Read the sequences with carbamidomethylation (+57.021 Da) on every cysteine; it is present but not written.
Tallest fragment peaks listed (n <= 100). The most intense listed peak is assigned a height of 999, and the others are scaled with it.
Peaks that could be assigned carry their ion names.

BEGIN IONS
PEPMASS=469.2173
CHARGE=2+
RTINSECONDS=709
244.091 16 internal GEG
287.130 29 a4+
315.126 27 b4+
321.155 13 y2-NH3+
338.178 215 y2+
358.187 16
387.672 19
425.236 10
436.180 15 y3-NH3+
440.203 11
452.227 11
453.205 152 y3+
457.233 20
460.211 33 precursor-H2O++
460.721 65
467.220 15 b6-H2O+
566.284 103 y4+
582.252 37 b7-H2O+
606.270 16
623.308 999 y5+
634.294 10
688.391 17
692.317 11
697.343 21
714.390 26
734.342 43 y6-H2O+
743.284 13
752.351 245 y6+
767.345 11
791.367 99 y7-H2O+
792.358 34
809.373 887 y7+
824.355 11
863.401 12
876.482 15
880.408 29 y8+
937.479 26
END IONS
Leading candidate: GAGEGLDYR
Match confidence: 0.99
Calculated monoisotopic mass: 936.4301 Da
Mass error: -10.7 ppm
Matched intensity: 89%
Cleavages seen: 7 of 8
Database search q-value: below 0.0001
Protein: Ecp2 effector protein-like domain-containing protein (PDIGIT_LOCUS2703, A0A9W4XLQ2)
Species: Periconia digitata
Neutral mass: 936.420 Da

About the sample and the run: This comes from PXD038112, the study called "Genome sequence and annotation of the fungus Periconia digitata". This sample is of Periconia digitata origin. Sample details: strain: Y3 (CNCM I-4278); material: mycelium. Proteins were subjected to digestion with trypsin. Which instrument? timsTOF Pro.